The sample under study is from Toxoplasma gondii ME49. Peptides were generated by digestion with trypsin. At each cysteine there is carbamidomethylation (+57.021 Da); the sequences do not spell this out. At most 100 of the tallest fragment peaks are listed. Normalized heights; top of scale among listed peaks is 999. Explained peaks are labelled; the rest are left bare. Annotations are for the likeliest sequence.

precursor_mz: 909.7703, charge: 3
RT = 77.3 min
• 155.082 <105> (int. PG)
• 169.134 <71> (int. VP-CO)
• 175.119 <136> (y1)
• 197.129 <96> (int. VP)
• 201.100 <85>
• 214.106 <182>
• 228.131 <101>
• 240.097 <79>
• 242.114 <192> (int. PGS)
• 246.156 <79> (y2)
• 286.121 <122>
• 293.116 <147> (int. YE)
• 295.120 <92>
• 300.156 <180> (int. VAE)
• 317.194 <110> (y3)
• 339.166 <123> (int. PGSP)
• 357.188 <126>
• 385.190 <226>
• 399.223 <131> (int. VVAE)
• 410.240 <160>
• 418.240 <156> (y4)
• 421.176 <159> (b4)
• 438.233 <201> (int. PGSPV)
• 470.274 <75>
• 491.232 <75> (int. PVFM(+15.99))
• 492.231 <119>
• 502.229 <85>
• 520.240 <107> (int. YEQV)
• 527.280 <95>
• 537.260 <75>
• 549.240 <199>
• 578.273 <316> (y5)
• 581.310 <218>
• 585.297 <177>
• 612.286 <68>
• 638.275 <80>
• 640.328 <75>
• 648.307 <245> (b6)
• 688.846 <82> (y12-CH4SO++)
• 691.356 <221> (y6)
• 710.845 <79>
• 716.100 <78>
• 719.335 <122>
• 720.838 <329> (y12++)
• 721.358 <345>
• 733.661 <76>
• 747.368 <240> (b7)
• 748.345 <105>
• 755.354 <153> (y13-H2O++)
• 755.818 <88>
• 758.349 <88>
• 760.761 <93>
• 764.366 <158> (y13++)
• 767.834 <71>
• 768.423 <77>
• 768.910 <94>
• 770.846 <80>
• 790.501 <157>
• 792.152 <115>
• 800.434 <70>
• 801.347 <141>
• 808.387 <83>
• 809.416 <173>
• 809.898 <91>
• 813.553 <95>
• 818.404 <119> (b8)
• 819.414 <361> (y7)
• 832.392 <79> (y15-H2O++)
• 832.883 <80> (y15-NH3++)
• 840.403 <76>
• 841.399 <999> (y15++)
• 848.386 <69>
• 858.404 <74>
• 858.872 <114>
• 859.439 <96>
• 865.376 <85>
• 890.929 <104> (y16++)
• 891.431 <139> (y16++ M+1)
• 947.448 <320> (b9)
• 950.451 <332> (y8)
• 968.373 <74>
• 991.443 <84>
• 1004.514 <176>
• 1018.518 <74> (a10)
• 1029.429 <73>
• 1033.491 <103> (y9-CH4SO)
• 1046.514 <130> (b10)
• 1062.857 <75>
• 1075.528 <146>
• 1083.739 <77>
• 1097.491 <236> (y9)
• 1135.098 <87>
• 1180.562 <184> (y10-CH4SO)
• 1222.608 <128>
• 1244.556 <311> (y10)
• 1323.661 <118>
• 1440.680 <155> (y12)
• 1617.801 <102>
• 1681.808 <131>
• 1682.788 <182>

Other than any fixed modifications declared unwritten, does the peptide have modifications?
Yes, it has oxidation on M17.

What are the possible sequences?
{"GAYEQVVAEVPGSPVFM(+15.99)MQLCTAAR": "high, 95%"}

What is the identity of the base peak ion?
m/z 841.399 is identified as y15++, representing the last 15 residues (PGSPVFMMQLCTAAR), charge 2+.

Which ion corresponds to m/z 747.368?
At m/z 747.368: b7, corresponding to the first 7 residues (GAYEQVV), charge 1+.

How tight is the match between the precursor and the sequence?
The error is +0.9 ppm, given a calculated m/z of 909.7695.